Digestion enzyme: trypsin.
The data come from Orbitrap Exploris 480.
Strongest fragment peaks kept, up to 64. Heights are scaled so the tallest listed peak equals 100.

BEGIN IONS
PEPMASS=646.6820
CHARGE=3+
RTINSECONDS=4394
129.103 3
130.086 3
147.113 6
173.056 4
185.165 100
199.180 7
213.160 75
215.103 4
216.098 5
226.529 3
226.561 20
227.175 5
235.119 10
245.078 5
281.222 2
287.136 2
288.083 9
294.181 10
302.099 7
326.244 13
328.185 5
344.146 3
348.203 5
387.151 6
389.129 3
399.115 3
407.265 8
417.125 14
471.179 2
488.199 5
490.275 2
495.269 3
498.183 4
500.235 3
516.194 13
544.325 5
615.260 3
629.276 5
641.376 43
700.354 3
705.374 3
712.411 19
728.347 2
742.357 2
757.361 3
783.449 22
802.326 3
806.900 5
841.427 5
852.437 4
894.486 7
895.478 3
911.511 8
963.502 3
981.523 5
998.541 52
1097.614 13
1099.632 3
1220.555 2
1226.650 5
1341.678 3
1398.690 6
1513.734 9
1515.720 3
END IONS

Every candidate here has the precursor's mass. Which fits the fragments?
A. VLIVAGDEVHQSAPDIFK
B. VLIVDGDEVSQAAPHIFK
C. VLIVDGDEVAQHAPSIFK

The answer is B, VLIVDGDEVSQAAPHIFK. Count of matched b and y ions: 8 for A, 18 for B and 14 for C.

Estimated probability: 99%
Fragment matches: 185.165 is a2, 213.160 is b2, 998.541 is y9, 641.376 is y5, 783.449 is y7, 712.411 is y6, 417.125 is internal DGDE, 1097.614 is y10, 326.244 is b3, 294.181 is y2, 235.119 is internal PH, 288.083 is internal DGD, 1513.734 is y14, 911.511 is y8, 407.265 is y3, 302.099 is internal GDE, 199.180 is internal LI-CO, 894.486 is y8-NH3, 387.151 is internal VDGD, 1398.690 is y13, 147.113 is y1, 806.900 is y15^2+, 245.078 is internal DE, 328.185 is internal IVD, 544.325 is y4, 227.175 is internal LI, 216.098 is internal SQ, 981.523 is y9-NH3, 841.427 is b8, 348.203 is internal PHI, 173.056 is internal DG, 215.103 is internal VD, 757.361 is y14^2+, 129.103 is y1-H2O, 130.086 is y1-NH3, 1341.678 is y12, 344.146 is internal DEV, 495.269 is internal PHIF, 287.136 is internal SQA